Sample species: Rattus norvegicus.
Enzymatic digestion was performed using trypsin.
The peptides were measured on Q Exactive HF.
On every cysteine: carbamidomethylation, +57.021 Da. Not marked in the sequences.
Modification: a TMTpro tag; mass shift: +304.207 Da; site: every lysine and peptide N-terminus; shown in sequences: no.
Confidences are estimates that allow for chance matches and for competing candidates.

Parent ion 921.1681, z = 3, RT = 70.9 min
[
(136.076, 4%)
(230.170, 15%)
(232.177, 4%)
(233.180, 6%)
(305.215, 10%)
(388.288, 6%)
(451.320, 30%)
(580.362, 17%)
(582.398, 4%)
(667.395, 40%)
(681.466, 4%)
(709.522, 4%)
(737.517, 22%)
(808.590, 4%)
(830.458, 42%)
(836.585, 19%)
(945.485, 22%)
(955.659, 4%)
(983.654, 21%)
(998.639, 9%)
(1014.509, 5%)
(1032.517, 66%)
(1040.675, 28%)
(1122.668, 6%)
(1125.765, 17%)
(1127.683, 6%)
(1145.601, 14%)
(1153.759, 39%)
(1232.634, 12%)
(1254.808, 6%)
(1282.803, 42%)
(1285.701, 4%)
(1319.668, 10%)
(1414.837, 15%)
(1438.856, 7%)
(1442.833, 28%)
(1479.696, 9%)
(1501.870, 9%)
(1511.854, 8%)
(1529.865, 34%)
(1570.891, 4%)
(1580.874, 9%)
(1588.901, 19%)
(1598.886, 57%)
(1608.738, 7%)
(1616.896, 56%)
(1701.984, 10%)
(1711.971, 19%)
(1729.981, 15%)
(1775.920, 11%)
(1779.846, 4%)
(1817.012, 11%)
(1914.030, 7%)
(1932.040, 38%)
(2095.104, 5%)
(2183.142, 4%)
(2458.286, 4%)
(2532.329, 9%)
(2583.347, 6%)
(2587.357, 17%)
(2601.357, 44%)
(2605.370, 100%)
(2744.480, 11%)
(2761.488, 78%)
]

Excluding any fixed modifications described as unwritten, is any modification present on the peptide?
No, nothing to report.

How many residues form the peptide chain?
16 amino acid residues.

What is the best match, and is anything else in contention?
  KVFGIECSSISDYSEK, confident, 99%

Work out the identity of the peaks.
{"451.320": "y1", "580.362": "y2", "667.395": "y3", "830.458": "y4", "945.485": "y5", "1032.517": "y6", "1145.601": "y7", "1232.634": "y8", "1319.668": "y9", "1479.696": "y10", "1608.738": "y11", "737.517": "b1", "836.585": "b2", "983.654": "b3", "1040.675": "b4", "1153.759": "b5", "1282.803": "b6", "1442.833": "b7", "1529.865": "b8", "1616.896": "b9", "1729.981": "b10", "1817.012": "b11", "1932.040": "b12", "2095.104": "b13", "1014.509": "y6-H2O", "1511.854": "b8-H2O", "1598.886": "b9-H2O", "1711.971": "b10-H2O", "1914.030": "b12-H2O", "709.522": "a1", "808.590": "a2", "955.659": "a3", "1125.765": "a5", "1254.808": "a6", "1414.837": "a7", "1501.870": "a8", "1588.901": "a9", "1701.984": "a10", "2761.488": "precursor", "136.076": "imm. Y", "305.215": "intact tag"}

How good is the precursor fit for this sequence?
theoretical_mz=921.1681; error=0.0 ppm.

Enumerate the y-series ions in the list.
y1, y2, y3, y4, y5, y6, y7, y8, y9, y10 and y11.

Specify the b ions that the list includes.
b1, b2, b3, b4, b5, b6, b7, b8, b9, b10, b11, b12 and b13.